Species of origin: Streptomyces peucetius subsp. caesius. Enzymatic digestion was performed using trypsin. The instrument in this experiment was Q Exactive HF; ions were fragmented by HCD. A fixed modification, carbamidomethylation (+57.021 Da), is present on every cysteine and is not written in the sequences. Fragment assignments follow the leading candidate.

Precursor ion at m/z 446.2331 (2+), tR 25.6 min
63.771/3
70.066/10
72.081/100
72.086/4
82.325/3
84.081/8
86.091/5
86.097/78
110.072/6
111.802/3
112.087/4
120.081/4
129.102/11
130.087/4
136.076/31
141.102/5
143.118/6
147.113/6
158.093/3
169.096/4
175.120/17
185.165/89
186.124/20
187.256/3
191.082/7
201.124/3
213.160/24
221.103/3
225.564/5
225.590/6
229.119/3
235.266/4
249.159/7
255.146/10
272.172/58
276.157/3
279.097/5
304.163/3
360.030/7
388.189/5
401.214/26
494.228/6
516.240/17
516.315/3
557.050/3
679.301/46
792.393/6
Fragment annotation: 175.120 = y1 +R | 272.172 = y2 +P | 401.214 = y3 +E | 516.240 = y4 +D | 679.301 = y5 +Y | 792.393 = y6 +L | 213.160 = b2 +VL | 158.093 = y1-NH3 | 255.146 = y2-NH3 | 388.189 = y6-NH3++ | 185.165 = a2 | 279.097 = internal-YD | 70.066 = imm. P | 72.081 = imm. V | 86.097 = imm. L/I | 112.087 = imm. R-NH3 | 136.076 = imm. Y
ID: VLYDEPR, confident, 99%
Modifications: none
Chemical formula: C40H62N10O13
Calculated monoisotopic mass: 890.4498 Da
Share of listed intensity explained: 77%
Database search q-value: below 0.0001
Source protein: Methylmalonyl-CoA epimerase (mce, A0ABY6IBQ7)
Order not shown by the fragments: none